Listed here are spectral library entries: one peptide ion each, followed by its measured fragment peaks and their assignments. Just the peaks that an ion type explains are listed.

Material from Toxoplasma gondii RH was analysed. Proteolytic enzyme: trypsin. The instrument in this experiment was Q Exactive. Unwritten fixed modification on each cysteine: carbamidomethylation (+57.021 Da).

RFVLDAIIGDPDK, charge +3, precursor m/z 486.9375
120.0811	44	Imm-F
129.1024	42	y1-H2O
130.0865	16	y1-NH3
147.1131	27	y1
201.1232	4	int(LD-CO)
213.0876	18	int(DP)
229.1183	3	int(LD)
262.1400	23	y2
286.1391	4	int(IGD)
341.1819	11	y3-H2O
355.2330	8	int(AIIG)
359.1929	100	y3
403.2440	10	b3
474.2177	3	y4
516.3307	7	b4
531.2421	37	y5
614.3279	4	b5-NH3
631.3574	88	b5
644.3247	35	y6
702.3943	69	b6
787.4804	17	a7
815.4744	22	b7
Confidence: near certain, 99%

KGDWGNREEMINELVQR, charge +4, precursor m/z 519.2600
158.0929	6	y1-NH3
159.0919	16	Imm-W
175.1195	43	y1
228.1350	5	int(IN)
244.0936	6	int(NE)
286.1518	17	y2-NH3
301.1536	5	b3
303.1789	38	y2
402.2465	100	y3
515.3303	34	y4
536.7458	30	b9++
602.2625	25	b10++
626.3644	5	y5-H2O
644.3720	12	y5
658.8065	5	b11++
715.8298	14	b12++
758.4174	13	y6
771.8347	6	b13-NH3++
772.3362	9	b13-NH3++ isotope
Confidence: near certain, 99%